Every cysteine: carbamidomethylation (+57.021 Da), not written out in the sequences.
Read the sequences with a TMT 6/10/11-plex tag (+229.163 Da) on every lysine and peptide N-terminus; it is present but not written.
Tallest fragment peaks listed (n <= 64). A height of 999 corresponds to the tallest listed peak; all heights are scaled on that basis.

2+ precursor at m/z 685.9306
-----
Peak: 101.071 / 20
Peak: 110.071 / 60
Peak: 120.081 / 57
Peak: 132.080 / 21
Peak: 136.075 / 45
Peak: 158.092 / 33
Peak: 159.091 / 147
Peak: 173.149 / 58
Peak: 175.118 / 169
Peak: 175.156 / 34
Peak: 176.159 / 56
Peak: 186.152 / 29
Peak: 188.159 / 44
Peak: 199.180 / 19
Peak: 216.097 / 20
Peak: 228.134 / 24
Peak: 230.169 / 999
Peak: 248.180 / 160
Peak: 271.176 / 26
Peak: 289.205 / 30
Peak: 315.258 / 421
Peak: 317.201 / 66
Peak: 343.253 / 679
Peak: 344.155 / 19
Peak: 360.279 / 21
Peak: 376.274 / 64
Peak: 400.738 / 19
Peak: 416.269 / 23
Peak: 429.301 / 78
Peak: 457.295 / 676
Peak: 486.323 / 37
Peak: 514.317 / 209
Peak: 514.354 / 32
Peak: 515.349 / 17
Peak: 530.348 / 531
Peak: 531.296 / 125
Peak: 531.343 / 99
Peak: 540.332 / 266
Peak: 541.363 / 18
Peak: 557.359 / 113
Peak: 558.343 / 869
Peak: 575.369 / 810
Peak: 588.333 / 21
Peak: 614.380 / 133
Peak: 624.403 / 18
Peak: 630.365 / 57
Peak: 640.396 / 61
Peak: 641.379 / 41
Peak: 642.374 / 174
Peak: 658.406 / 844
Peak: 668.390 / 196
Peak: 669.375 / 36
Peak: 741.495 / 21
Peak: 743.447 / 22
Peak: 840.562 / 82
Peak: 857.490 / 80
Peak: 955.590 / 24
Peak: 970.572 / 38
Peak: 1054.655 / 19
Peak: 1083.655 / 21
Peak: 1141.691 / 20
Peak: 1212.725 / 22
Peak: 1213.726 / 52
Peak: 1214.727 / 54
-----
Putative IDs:
1. SVDVLGGLLLR (fairly confident)
Elemental formula: C59[13C]4H112N15[15N]O17
Precursor mass error: -2.1 ppm
Bonds covered: 9 of 10
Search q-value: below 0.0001
Precursor neutral mass: 1369.847 Da
Residues whose order the peaks leave open: none
Assignments: {"y1-17": 158.092, "y1": 175.118, "tag ion": 230.169, "y2-17": 271.176, "a1": 289.205, "b1": 317.201, "b2": 416.269, "b3": 531.296, "b4": 630.365, "y7": 741.495, "b5": 743.447, "y8": 840.562, "b7": 857.490, "y9": 955.590, "b8": 970.572, "y10": 1054.655, "b9": 1083.655}

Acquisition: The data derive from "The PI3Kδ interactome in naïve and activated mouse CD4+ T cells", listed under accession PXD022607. Biological source: Mus musculus. Recorded for this sample: material: CD4+ T cell blasts; extract: streptavidin affinity purification; mixed: p110δ-AviTag vs control pull-down, unstimulated vs TCR-stimulated. Digestion protease: trypsin. Tandem mass spectra were obtained on Q Exactive Plus by means of HCD fragmentation.